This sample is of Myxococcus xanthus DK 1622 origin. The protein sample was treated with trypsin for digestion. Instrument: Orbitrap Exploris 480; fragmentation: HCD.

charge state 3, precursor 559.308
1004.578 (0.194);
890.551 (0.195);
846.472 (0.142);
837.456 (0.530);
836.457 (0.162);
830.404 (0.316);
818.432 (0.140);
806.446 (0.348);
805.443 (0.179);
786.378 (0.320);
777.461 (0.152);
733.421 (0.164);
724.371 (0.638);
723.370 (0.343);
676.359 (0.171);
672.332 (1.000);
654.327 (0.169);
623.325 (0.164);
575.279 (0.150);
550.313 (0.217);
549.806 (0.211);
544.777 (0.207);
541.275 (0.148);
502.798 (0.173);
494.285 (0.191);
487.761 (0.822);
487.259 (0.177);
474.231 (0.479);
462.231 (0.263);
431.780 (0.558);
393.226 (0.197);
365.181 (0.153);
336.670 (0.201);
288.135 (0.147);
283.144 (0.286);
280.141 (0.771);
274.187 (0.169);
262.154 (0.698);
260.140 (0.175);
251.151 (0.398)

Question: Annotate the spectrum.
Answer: 251.15 (b2), 262.15 (y2), 336.67 (y6++), 474.23 (y4), 494.29 (b9-NH3++), 502.80 (b9++), 575.28 (y5), 654.33 (y6-H2O), 672.33 (y6), 777.46 (b7), 786.38 (y7), 890.55 (b8), 1004.58 (b9)

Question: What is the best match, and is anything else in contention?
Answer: HLLKDLGINPTPDSR - near certain, 99%

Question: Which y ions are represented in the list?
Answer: y2, y4, y5, y6 and y7.

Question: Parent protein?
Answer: Protein phosphatase/cyclic nucleotide-binding domain protein (MXAN_4398, Q1D452), residues 65 to 79.